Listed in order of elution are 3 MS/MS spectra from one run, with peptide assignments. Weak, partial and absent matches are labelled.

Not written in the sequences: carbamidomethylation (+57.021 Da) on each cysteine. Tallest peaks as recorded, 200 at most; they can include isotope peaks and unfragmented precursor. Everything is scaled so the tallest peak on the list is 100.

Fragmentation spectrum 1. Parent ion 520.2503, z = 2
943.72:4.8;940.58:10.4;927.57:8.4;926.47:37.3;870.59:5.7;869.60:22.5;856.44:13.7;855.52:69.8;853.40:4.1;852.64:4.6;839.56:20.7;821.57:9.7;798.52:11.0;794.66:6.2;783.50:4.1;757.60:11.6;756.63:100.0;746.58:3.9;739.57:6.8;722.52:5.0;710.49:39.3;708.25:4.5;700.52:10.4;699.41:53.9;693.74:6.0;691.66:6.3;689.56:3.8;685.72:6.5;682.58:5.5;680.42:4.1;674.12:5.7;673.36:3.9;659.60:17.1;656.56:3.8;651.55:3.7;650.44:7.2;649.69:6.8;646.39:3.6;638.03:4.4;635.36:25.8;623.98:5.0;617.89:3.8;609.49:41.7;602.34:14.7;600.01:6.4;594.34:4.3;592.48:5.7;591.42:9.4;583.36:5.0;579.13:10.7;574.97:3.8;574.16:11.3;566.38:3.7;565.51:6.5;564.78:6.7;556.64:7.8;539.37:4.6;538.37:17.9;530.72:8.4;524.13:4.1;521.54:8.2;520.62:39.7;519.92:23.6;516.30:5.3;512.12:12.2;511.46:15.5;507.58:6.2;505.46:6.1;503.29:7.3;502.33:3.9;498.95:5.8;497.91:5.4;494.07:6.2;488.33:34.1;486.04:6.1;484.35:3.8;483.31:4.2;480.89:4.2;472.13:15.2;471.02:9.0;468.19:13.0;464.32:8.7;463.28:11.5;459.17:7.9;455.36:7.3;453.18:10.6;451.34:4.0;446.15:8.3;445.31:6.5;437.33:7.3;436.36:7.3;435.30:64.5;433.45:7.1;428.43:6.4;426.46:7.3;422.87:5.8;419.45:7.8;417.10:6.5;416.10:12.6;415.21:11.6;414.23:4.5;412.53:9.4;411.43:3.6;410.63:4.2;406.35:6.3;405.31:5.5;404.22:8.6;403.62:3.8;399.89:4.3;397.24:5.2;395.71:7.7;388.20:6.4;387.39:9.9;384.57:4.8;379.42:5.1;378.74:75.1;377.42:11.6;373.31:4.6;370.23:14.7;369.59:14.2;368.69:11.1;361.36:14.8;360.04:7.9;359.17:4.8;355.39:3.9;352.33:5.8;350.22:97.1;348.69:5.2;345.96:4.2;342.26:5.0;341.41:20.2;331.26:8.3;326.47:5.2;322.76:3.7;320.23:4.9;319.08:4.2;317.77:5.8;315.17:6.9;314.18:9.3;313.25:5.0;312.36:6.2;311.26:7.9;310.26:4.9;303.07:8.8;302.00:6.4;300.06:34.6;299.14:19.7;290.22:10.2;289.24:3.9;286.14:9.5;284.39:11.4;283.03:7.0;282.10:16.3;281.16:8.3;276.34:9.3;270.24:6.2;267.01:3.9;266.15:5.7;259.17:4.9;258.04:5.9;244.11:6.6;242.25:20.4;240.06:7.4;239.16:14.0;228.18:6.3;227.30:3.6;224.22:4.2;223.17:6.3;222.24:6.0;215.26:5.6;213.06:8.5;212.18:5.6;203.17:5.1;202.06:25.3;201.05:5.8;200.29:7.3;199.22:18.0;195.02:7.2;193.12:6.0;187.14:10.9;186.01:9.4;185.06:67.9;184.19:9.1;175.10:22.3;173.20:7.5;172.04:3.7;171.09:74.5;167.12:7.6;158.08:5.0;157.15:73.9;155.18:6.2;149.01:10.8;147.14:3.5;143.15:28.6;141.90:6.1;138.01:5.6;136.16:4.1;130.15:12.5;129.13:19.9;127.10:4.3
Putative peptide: IAGYTEEEK
ID confidence: tentative, 50%
Ion assignments:
147.14,y1
276.34,y2
798.52,y6
855.52,y7
926.47,y8
185.06,b2
242.25,b3
129.13,y1-H2O
516.30,y4-H2O
488.33,b5-H2O
157.15,a2
635.36,y5 or b6
511.46,parent-H2O++
136.16,immonium Y
856.44,y7 isotope
927.57,y8 isotope

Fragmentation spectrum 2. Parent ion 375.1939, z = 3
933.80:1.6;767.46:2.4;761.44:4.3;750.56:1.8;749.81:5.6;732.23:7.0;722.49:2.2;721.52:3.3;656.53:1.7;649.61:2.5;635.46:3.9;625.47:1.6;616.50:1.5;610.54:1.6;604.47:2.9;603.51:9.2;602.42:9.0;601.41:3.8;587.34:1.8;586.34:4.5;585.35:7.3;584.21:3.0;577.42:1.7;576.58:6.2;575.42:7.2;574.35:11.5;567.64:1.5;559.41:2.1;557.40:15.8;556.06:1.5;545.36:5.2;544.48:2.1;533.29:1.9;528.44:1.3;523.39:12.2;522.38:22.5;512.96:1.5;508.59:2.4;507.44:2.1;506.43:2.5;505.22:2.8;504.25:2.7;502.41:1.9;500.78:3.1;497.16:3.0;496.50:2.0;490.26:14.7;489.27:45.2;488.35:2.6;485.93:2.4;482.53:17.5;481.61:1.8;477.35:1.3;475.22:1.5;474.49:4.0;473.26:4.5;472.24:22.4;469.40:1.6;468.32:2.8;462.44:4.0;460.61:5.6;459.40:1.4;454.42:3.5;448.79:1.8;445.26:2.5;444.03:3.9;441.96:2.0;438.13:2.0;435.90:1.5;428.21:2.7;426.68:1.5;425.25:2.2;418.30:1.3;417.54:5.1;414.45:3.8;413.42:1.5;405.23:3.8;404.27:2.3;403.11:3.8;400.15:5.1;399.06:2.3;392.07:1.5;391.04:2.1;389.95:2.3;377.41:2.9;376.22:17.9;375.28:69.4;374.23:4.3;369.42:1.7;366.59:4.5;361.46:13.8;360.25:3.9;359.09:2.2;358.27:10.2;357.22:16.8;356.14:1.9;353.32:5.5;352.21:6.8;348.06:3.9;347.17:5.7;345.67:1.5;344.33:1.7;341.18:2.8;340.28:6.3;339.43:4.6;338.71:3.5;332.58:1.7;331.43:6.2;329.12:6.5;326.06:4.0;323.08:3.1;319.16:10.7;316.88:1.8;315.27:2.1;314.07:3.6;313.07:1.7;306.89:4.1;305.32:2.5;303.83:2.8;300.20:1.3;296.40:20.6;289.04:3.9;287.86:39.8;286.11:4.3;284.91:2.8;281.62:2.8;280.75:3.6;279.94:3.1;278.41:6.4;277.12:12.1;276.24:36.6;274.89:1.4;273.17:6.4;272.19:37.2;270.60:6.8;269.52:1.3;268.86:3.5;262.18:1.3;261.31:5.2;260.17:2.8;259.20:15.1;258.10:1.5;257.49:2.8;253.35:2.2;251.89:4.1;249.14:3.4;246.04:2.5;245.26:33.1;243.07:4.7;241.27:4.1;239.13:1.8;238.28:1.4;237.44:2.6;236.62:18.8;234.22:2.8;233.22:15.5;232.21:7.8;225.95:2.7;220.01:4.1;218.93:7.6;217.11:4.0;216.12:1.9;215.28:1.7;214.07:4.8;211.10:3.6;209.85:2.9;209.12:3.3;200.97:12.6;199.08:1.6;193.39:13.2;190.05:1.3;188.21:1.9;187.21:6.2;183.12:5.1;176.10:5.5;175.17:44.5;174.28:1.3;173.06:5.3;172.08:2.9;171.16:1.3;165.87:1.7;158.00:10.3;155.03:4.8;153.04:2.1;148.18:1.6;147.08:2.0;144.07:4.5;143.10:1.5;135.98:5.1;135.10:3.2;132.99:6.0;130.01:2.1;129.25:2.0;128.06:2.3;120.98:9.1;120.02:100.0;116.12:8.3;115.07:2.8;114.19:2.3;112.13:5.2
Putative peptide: CGRDLFVTR
ID confidence: fairly confident, 85%
PTMs: only the fixed ones
Explained intensity: 30%
Organism: Methylorubrum extorquens
Ion assignments:
175.17,y1
276.24,y2
522.38,y4
635.46,y5
482.53,y8++
489.27,b4
245.26,b4++
602.42,b5
259.20,y2-NH3
472.24,b4-NH3
357.22,b3-NH3 or y3-H2O
120.02,immonium F
473.26,b4-NH3 isotope
490.26,b4 isotope

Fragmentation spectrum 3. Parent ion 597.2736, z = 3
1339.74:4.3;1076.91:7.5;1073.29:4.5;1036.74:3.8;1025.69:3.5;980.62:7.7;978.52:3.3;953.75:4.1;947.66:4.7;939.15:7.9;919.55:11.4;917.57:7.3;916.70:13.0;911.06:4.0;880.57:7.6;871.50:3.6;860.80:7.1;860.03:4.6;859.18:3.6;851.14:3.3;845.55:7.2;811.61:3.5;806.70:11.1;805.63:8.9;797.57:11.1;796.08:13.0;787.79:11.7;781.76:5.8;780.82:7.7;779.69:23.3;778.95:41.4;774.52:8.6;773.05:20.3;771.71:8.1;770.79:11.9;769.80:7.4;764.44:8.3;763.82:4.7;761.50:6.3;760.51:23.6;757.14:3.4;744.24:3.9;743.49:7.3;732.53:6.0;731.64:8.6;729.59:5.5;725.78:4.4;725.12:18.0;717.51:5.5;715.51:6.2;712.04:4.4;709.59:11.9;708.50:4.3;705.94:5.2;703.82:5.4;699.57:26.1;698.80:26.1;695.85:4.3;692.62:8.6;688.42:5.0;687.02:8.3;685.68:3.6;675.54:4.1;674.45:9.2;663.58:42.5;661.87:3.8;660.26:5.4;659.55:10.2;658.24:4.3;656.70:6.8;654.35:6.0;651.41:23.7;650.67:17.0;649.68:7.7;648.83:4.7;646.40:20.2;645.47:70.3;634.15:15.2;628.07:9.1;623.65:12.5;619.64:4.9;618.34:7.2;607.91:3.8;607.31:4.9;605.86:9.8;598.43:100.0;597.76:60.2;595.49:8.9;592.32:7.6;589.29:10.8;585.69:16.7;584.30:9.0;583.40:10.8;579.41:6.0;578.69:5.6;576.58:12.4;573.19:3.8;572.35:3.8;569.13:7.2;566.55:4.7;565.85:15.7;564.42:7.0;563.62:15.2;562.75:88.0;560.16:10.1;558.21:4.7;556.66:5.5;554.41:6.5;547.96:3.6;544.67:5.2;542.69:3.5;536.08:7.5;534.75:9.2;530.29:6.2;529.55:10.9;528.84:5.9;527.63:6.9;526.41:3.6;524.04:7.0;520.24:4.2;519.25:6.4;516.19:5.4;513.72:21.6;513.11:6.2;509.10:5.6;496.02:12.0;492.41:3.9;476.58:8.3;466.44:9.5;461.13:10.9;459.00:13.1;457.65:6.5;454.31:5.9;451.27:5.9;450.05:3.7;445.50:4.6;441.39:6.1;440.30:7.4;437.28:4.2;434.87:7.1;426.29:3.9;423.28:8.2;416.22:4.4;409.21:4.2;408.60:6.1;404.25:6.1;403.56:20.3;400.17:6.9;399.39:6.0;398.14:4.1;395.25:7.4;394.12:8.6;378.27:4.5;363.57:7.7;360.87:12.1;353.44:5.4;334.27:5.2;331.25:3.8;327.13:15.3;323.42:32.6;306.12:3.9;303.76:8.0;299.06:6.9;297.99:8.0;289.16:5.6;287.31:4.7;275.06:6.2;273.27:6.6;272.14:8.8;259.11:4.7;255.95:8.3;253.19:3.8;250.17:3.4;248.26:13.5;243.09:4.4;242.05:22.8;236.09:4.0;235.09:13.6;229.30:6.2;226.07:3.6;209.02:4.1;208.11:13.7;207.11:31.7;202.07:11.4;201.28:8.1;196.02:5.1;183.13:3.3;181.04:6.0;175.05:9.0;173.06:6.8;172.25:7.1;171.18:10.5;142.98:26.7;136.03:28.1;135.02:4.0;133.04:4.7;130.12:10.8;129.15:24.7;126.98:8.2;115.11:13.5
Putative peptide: GDPEPDEAVDIGCLFR
ID confidence: doubtful, 25%
Ion assignments:
175.05,y1
880.57,y7
242.05,a3

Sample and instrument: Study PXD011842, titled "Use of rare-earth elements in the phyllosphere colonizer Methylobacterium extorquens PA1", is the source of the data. The sample was obtained from Methylorubrum extorquens PA1. Sample details: strain: PA1; material: bacterial cells. The peptides come from proteins digested with trypsin. Instrument used: Orbitrap Fusion. Fragmentation used: HCD. Fragment m/z values are accurate only to about 0.5.